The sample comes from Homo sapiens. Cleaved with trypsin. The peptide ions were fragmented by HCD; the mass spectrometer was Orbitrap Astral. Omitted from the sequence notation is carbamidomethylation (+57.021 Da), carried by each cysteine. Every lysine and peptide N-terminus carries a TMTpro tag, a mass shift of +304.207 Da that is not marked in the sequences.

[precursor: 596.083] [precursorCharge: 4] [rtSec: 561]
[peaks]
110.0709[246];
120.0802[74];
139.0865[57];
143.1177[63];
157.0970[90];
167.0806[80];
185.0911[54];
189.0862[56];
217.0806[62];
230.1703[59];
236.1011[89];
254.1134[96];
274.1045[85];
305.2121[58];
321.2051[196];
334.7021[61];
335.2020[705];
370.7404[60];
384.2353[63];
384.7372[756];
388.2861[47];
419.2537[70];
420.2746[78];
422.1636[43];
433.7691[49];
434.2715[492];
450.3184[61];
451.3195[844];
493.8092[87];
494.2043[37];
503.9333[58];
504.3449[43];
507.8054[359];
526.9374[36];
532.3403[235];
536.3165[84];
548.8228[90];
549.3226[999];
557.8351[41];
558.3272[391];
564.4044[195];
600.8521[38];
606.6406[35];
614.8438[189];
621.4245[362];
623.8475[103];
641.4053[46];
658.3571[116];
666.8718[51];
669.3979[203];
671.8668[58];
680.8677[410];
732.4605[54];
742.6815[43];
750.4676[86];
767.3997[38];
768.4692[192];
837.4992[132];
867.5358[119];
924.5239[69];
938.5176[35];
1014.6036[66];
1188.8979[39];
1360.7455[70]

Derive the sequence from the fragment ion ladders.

Since the precursor at m/z 596.083 has charge 4+, its neutral mass is 2380.303 Da.

y ions: C-terminus first, starting mass water plus a proton (19.018):
y1 451.3195: +432.3017 = K(+304.21)
y2 564.4044: +113.0849 = L/I
y3 621.4245: +57.0201 = G
y4 750.4676: +129.0431 = E
y5 837.4992: +87.0316 = S
y6 924.5239: +87.0247 = S
Step from the final y ion to the whole peptide (MH+): 1456.79 = a gap (residues unknown)

b series, read from the N-terminus, starting from a proton (1.007):
b1 419.2537: +418.2464 = N with the terminal +304.21
b2 532.3403: +113.0866 = L/I
b3 669.3979: +137.0576 = H
b4 768.4692: +99.0713 = V
b5 867.5358: +99.0666 = V
b6 1014.6036: +147.0678 = F
b? 1360.7455: +346.1419 = a gap (residues unknown)

Joining the ladders at b 1360.7455 and y 924.5239: 97.05 = P

Reading, N- to C-terminus: NLHVVF<346.1419>PSSEGLK (unresolved stretches are given as masses). Mass does not tell L from I, so L stands for either.

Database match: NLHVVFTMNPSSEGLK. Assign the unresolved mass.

TMN accounts for the 346.1419 gap (calc. 346.131).
The whole peptide comes to 2380.307 Da, against 2380.303 measured.

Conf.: 99%
Assigned peaks: 110.0709 immonium H, 120.0802 immonium F, 157.0970 internal PS-CO, 167.0806 internal PS-H2O, 185.0911 internal PS, 189.0862 internal SE-CO, 217.0806 internal SE, 274.1045 internal SEG, 305.2121 tag ion, 335.2020 b3++, 384.7372 b4++, 419.2537 b1, 434.2715 b5++, 451.3195 y1, 494.2043 internal FTMN, 504.3449 a2, 507.8054 b6++, 532.3403 b2, 549.3226 b7-H2O++, 558.3272 b7++, 564.4044 y2, 614.8438 b8-H2O++, 621.4245 y3, 623.8475 b8++, 641.4053 a3, 669.3979 b3, 671.8668 b9-H2O++, 680.8677 b9++, 732.4605 y4-H2O, 750.4676 y4, 768.4692 b4, 837.4992 y5, 867.5358 b5, 924.5239 y6, 1014.6036 b6, 1360.7455 b9